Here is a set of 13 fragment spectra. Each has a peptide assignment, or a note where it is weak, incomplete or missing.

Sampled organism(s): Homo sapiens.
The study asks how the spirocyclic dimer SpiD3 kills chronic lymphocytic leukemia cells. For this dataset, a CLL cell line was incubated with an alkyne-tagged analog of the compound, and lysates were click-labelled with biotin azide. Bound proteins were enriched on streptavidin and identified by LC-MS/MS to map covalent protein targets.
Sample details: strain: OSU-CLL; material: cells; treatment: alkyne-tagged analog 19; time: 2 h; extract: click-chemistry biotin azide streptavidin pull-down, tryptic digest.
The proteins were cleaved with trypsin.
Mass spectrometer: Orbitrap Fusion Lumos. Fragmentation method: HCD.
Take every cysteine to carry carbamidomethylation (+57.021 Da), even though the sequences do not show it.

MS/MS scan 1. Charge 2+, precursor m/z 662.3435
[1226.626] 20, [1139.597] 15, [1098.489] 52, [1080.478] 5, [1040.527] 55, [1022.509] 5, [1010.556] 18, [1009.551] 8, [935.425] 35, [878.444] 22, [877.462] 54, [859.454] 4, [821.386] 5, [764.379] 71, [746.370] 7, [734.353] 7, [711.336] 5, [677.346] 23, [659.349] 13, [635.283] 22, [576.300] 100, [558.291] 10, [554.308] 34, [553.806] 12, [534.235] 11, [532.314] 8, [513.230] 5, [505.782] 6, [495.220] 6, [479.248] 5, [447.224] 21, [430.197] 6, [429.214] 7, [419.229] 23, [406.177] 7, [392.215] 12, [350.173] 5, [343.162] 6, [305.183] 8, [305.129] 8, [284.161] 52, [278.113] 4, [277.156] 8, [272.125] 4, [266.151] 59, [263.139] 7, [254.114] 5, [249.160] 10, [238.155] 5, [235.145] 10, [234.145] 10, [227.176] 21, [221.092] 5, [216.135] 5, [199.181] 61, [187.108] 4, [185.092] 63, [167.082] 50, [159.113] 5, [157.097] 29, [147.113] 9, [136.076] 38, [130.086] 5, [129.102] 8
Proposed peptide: PSVYLSTPSSASK (firm, 99%)
Monoisotopic mass: 1322.6718 Da
Mass error: +0.5 ppm
Protein's organism: Homo sapiens
Order not shown by the fragments: none
Labelled peaks: 147.113 (y(1) +K), 234.145 (y(2) +S), 305.183 (y(3) +A), 392.215 (y(4) +S), 479.248 (y(5) +S), 576.300 (y(6) +P), 677.346 (y(7) +T), 764.379 (y(8) +S), 877.462 (y(9) +L), 1040.527 (y(10) +Y), 1139.597 (y(11) +V), 1226.626 (y(12) +S), 185.092 (b(2) +PS), 284.161 (b(3) +V), 447.224 (b(4) +Y), 129.102 (y(1)-H2O), 130.086 (y(1)-NH3), 216.135 (y(2)-H2O), 558.291 (y(6)-H2O), 746.370 (y(8)-H2O), 859.454 (y(9)-H2O), 1022.509 (y(10)-H2O), 167.082 (b(2)-H2O), 266.151 (b(3)-H2O), 429.214 (b(4)-H2O), 157.097 (a(2)), 419.229 (a(4)), 159.113 (int. SV-CO), 187.108 (int. SV), 235.145 (int. VY-CO), 249.160 (int. YL-CO), 254.114 (int. PSS-H2O), 263.139 (int. VY), 272.125 (int. PSS), 277.156 (int. YL), 343.162 (int. PSSA), 350.173 (int. SVY), 430.197 (int. PSSAS), 136.076 (immonium Y)

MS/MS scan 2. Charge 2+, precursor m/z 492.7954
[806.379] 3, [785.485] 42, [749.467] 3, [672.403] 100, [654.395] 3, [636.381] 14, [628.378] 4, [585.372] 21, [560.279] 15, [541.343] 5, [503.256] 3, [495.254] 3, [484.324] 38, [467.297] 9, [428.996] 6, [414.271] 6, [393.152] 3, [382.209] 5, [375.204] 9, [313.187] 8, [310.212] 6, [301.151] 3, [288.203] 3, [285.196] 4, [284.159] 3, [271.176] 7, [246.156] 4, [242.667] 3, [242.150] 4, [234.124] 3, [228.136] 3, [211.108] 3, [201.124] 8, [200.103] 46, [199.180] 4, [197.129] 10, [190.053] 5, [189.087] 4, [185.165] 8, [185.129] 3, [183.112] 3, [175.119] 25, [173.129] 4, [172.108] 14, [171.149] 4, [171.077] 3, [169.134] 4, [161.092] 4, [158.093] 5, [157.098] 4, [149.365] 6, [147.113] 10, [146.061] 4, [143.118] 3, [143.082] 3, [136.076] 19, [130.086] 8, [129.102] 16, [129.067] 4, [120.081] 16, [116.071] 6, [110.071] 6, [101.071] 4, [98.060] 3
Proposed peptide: (carb)-GVISTPVIR (good, 85%)
Monoisotopic mass: 983.5764 Da
Mass error: -0.1 ppm
Protein's organism: Homo sapiens
Order not shown by the fragments: G1-V2, P6-V7
Labelled peaks: 175.119 (y(1) +R), 288.203 (y(2) +I), 484.324 (y(4) +PV), 242.667 (y(4)^2), 585.372 (y(5) +T), 672.403 (y(6) +S), 785.485 (y(7) +I), 200.103 (b(2) +(carb)-GV), 313.187 (b(3) +I), 158.093 (y(1)-NH3), 271.176 (y(2)-NH3), 467.297 (y(4)-NH3), 654.395 (y(6)-H2O), 382.209 (b(4)-H2O), 172.108 (a(2)), 285.196 (a(3)), 161.092 (int. ST-CO), 169.134 (int. PV-CO), 171.077 (int. ST-H2O), 173.129 (int. IS-CO), 183.112 (int. IS-H2O), 189.087 (int. ST), 197.129 (int. PV), 201.124 (int. IS), 310.212 (int. PVI)

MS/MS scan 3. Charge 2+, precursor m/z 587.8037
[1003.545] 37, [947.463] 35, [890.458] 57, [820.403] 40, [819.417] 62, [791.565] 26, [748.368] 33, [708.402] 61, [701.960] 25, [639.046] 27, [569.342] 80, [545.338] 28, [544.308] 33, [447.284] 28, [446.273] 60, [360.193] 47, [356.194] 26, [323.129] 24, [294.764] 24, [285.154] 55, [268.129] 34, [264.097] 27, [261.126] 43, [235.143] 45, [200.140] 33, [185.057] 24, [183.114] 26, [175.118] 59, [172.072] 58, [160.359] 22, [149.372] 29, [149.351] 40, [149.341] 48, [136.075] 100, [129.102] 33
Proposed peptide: (carb)-QLAALNCSVR (good, 85%)
Monoisotopic mass: 1173.5924 Da
Mass error: +0.3 ppm
Protein's organism: Homo sapiens
Order not shown by the fragments: L5-V9
Labelled peaks: 175.118 (y(1) +R), 748.368 (y(6)), 819.417 (y(7) +A), 890.458 (y(8) +A), 1003.545 (y(9) +L), 172.072 (b(1) +(carb)-Q), 285.154 (b(2) +L), 356.194 (b(3) +A), 268.129 (b(2)-NH3)

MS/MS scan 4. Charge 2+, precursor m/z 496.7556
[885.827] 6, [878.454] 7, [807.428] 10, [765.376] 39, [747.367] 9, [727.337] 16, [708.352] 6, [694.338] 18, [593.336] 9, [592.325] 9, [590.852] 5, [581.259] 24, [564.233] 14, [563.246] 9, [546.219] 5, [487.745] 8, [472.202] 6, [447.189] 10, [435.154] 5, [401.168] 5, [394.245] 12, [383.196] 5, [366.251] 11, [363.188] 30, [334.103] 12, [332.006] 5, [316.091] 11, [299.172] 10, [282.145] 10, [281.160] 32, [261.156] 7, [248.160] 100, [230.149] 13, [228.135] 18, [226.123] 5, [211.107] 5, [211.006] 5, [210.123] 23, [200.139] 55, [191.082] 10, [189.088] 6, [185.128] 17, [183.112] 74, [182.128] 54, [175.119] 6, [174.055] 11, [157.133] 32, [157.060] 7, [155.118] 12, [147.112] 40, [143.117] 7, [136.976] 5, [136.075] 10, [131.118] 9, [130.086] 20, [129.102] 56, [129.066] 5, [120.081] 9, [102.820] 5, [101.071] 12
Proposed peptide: QVALW(diox)DTK (good, 90%)
Monoisotopic mass: 991.4975 Da
Mass error: -0.8 ppm
Protein's organism: Homo sapiens
Order not shown by the fragments: Q1-V2
Labelled peaks: 147.112 (y(1) +K), 248.160 (y(2) +T), 363.188 (y(3) +D), 581.259 (y(4) +W(diox)), 694.338 (y(5) +L), 765.376 (y(6) +A), 383.196 (y(6)^2), 228.135 (b(2) +QV), 299.172 (b(3) +A), 129.102 (y(1)-H2O), 130.086 (y(1)-NH3), 230.149 (y(2)-H2O), 563.246 (y(4)-H2O), 564.233 (y(4)-NH3), 747.367 (y(6)-H2O), 210.123 (b(2)-H2O), 211.107 (b(2)-NH3), 281.160 (b(3)-H2O), 282.145 (b(3)-NH3), 394.245 (b(4)-H2O), 727.337 (b(6)-H2O), 101.071 (a(1)), 200.139 (a(2)), 487.745 (p-H2O^2), 157.133 (int. AL-CO), 185.128 (int. AL), 334.103 (int. W(diox)D), 435.154 (int. W(diox)DT), 447.189 (int. LW(diox)D)

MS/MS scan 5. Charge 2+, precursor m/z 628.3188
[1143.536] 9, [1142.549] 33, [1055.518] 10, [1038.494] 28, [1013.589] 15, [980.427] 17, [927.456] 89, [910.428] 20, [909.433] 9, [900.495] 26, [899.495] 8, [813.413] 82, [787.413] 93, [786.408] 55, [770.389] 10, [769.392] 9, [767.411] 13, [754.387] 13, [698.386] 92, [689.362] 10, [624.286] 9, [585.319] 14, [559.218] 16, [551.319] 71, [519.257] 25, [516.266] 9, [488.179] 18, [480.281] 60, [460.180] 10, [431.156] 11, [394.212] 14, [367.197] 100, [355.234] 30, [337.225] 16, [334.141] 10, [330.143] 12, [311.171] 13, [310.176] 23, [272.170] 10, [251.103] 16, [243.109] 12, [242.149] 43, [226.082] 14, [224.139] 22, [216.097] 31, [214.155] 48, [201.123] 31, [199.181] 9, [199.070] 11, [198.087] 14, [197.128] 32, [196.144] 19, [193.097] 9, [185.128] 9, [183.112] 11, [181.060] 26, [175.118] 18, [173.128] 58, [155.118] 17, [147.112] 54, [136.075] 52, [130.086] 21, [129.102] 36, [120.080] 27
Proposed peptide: LSQNN(deam)FALGYK (firm, 98%)
Monoisotopic mass: 1254.6245 Da
Mass error: -1.1 ppm
Protein's organism: Homo sapiens
Order not shown by the fragments: none
Labelled peaks: 147.112 (y(1) +K), 310.176 (y(2) +Y), 367.197 (y(3) +G), 480.281 (y(4) +L), 551.319 (y(5) +A), 698.386 (y(6) +F), 813.413 (y(7) +N(deam)), 927.456 (y(8) +N), 1055.518 (y(9) +Q), 1142.549 (y(10) +S), 201.123 (b(2) +LS), 129.102 (y(1)-H2O), 130.086 (y(1)-NH3), 910.428 (y(8)-NH3), 1038.494 (y(9)-NH3), 183.112 (b(2)-H2O), 311.171 (b(3)-H2O), 173.128 (a(2)), 185.128 (int. AL), 198.087 (int. SQ-H2O), 216.097 (int. SQ), 242.149 (int. ALG), 243.109 (int. QN), 330.143 (int. SQN), 334.141 (int. N(deam)FA), 120.080 (immonium F), 136.075 (immonium Y)

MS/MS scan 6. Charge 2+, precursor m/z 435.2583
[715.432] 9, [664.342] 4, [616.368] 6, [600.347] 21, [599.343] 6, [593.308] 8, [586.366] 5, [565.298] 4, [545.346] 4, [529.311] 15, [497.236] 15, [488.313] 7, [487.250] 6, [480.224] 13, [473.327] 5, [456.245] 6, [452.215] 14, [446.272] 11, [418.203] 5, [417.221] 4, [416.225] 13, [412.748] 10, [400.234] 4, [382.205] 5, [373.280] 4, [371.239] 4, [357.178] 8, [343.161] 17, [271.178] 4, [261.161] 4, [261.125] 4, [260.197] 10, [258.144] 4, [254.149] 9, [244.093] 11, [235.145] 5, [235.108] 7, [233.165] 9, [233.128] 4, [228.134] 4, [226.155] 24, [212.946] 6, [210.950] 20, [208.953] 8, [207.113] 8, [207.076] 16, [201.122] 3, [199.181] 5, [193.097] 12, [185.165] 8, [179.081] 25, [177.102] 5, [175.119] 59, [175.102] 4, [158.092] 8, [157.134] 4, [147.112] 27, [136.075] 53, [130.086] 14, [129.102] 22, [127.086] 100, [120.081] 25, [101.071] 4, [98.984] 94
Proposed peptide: GVPQDLIK (fair, 70%)
Labelled peaks: 147.112 (y(1) +K), 260.197 (y(2) +I), 373.280 (y(3) +L), 488.313 (y(4) +D), 616.368 (y(5) +Q), 254.149 (b(3) +GVP), 382.205 (b(4) +Q), 497.236 (b(5) +D), 130.086 (y(1)-NH3), 599.343 (y(5)-NH3), 129.102 (a(2)), 226.155 (a(3)), 101.071 (immonium Q)

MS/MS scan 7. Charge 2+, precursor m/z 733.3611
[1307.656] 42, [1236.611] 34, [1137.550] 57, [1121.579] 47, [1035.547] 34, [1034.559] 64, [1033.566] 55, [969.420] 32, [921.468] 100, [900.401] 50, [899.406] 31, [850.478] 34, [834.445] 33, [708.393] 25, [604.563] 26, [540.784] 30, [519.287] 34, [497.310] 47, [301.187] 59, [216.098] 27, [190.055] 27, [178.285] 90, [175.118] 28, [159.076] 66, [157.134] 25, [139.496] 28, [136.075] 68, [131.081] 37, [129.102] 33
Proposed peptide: SAADSISESVPVGPK + a sodium ion in place of a proton (+21.982 Da) (site open) (good, 90%)
Protein's organism: Homo sapiens
Labelled peaks: 301.187 (y(3) +GPK), 497.310 (y(5) +PV), 834.445 (y(8) +E(na)SV), 921.468 (y(9) +S), 1034.559 (y(10) +I), 1121.579 (y(11) +S), 1236.611 (y(12) +D), 1307.656 (y(13) +A), 159.076 (b(2) +SA), 969.420 (b(10)), 129.102 (y(1)-H2O), 131.081 (a(2))

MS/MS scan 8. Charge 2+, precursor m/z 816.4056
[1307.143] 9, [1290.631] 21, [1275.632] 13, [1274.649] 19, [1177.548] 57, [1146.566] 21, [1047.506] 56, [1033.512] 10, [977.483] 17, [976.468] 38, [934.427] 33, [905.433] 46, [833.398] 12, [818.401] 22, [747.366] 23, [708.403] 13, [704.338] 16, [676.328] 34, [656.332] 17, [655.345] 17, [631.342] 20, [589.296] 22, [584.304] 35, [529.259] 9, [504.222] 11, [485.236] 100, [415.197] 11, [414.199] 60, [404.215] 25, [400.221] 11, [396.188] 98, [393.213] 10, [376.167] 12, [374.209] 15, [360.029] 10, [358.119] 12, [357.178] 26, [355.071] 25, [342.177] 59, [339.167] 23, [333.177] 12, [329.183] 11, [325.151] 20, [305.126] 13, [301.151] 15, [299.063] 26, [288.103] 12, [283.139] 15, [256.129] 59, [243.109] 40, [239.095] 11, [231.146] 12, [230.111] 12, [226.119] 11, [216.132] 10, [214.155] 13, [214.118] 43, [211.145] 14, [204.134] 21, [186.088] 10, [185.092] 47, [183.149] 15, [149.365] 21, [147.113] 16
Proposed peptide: (carb)-AAATGAVAASAASGQAEGK (tentative, 55%)
Labelled peaks: 147.113 (y(1) +K), 204.134 (y(2) +G), 333.177 (y(3) +E), 404.215 (y(4) +A), 589.296 (y(6) +GQ), 676.328 (y(7) +S), 747.366 (y(8) +A), 818.401 (y(9) +A), 905.433 (y(10) +S), 976.468 (y(11) +A), 1047.506 (y(12) +A), 1146.566 (y(13) +V), 1274.649 (y(15) +GA), 186.088 (b(2) +(carb)-AA), 415.197 (b(5) +ATG), 656.332 (b(8) +AVA), 230.111 (int. ATG), 301.151 (int. AATG), 329.183 (int. TGAV)

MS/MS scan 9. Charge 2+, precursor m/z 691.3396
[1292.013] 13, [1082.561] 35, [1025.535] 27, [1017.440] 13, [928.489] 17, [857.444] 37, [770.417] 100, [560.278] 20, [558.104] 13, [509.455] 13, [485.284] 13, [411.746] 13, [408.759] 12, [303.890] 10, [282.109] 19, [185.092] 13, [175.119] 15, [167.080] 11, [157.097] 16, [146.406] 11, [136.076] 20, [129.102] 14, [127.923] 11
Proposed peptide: SPDGPASPTSGPVGR (firm, 99%)
Monoisotopic mass: 1380.6634 Da
Mass error: +0.9 ppm
Protein's organism: Homo sapiens
Order not shown by the fragments: S1-P2, P8-S10, G11-G14
Labelled peaks: 175.119 (y(1) +R), 485.284 (y(5)), 770.417 (y(8) +PTS), 857.444 (y(9) +S), 928.489 (y(10) +A), 1025.535 (y(11) +P), 1082.561 (y(12) +G), 185.092 (b(2) +SP), 167.080 (b(2)-H2O), 282.109 (b(3)-H2O), 157.097 (a(2))

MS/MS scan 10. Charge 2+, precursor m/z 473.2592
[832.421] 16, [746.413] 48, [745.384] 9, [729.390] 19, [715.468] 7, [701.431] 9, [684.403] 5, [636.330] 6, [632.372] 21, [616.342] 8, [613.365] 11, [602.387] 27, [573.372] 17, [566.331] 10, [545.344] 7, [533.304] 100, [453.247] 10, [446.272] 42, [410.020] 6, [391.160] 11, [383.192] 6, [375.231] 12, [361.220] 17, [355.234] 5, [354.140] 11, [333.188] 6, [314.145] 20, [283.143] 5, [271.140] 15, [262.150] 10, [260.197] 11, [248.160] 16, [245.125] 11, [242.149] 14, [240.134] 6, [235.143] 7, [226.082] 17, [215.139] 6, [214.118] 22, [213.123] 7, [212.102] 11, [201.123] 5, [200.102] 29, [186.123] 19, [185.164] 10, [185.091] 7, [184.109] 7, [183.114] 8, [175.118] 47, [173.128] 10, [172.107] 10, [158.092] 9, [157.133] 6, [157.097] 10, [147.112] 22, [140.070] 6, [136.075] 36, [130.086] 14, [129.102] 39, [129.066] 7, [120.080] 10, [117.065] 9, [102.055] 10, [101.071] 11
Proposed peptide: (carb)-GVNVSALSR (good, 85%)
Monoisotopic mass: 944.5039 Da
Mass error: -0.1 ppm
Protein's organism: Homo sapiens
Order not shown by the fragments: G1-V2
Labelled peaks: 175.118 (y(1) +R), 262.150 (y(2) +S), 375.231 (y(3) +L), 446.272 (y(4) +A), 533.304 (y(5) +S), 632.372 (y(6) +V), 746.413 (y(7) +N), 200.102 (b(2) +(carb)-GV), 314.145 (b(3) +N), 158.092 (y(1)-NH3), 245.125 (y(2)-NH3), 729.390 (y(7)-NH3), 172.107 (a(2))

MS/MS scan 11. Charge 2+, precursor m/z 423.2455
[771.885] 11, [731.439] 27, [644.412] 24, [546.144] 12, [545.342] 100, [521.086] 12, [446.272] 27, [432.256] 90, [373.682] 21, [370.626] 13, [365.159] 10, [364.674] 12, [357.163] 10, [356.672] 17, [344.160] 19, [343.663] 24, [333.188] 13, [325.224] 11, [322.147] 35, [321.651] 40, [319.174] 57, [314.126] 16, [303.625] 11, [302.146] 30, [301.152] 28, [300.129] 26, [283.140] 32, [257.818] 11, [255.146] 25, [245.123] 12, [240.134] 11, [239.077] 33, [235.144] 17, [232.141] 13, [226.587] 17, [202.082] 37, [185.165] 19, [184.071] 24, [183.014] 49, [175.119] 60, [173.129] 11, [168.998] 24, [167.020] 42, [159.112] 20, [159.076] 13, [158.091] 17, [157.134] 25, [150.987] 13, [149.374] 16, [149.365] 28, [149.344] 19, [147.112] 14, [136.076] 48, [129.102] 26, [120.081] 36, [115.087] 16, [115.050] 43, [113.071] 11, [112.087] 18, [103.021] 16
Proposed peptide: (carb)-ASVLLGSR (good, 90%)
Monoisotopic mass: 844.4767 Da
Mass error: -0.3 ppm
Protein's organism: Homo sapiens
Order not shown by the fragments: G6-S7
Labelled peaks: 175.119 (y(1) +R), 319.174 (y(3) +GS), 432.256 (y(4) +L), 545.342 (y(5) +L), 644.412 (y(6) +V), 731.439 (y(7) +S), 115.050 (b(1) +(carb)-A), 202.082 (b(2) +S), 301.152 (b(3) +V), 158.091 (y(1)-NH3), 245.123 (y(2)-NH3), 302.146 (y(3)-NH3), 184.071 (b(2)-H2O), 283.140 (b(3)-H2O), 112.087 (immonium R-NH3)

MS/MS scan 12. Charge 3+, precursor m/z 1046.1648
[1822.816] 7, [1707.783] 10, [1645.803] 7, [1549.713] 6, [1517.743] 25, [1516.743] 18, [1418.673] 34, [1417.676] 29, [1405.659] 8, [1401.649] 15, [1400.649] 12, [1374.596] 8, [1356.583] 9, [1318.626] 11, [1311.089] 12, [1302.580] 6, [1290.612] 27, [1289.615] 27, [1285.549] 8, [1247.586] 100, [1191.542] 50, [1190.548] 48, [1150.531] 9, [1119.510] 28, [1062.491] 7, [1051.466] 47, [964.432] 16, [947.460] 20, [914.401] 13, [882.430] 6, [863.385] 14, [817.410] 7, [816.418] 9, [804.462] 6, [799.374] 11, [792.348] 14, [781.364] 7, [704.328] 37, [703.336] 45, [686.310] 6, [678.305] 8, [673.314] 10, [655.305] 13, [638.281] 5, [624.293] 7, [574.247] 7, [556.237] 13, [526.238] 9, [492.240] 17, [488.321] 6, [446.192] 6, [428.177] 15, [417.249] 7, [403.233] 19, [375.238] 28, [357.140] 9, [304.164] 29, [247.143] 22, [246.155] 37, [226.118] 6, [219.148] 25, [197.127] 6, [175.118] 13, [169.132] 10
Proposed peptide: FVGVIPQYHSSVN(deam)SAGSSAPVSTANSTEDAR (good, 90%)
Monoisotopic mass: 3135.4745 Da
Mass error: -0.6 ppm
Protein's organism: Homo sapiens
Order not shown by the fragments: F1-V2, P6-V12, G16-S17, S26-D29
Labelled peaks: 175.118 (y(1) +R), 246.155 (y(2) +A), 678.305 (y(6)), 792.348 (y(7) +N), 863.385 (y(8) +A), 964.432 (y(9) +T), 1051.466 (y(10) +S), 526.238 (y(10)^2), 1150.531 (y(11) +V), 1247.586 (y(12) +P), 624.293 (y(12)^2), 1318.626 (y(13) +A), 1405.659 (y(14) +S), 703.336 (y(14)^2), 1549.713 (y(16) +GS), 1707.783 (y(18) +SA), 1822.816 (y(19) +N(deam)), 1311.089 (y(26)^2), 247.143 (b(2) +FV), 304.164 (b(3) +G), 403.233 (b(4) +V), 1516.743 (b(14)), 574.247 (y(5)-NH3), 1302.580 (y(26)-NH3^2), 219.148 (a(2)), 375.238 (a(4)), 169.132 (int. PV-CO), 197.127 (int. PV), 226.118 (int. PQ), 1517.743 (b(14) M+1)

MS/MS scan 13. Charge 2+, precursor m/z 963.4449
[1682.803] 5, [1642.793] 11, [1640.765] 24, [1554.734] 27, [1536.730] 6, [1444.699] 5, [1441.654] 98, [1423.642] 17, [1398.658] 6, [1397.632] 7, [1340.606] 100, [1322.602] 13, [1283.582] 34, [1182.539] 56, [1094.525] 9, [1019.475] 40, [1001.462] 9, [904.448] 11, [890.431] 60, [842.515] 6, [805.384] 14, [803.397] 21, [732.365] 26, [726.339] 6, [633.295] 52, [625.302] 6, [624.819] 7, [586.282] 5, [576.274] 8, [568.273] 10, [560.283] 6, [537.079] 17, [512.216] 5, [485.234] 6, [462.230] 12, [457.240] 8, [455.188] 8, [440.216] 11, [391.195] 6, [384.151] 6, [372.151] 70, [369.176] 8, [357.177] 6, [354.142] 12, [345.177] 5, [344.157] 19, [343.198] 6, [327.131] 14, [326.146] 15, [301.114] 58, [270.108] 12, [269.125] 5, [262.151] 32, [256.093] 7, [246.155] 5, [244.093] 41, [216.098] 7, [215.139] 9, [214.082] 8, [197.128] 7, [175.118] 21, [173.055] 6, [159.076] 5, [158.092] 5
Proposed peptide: not identified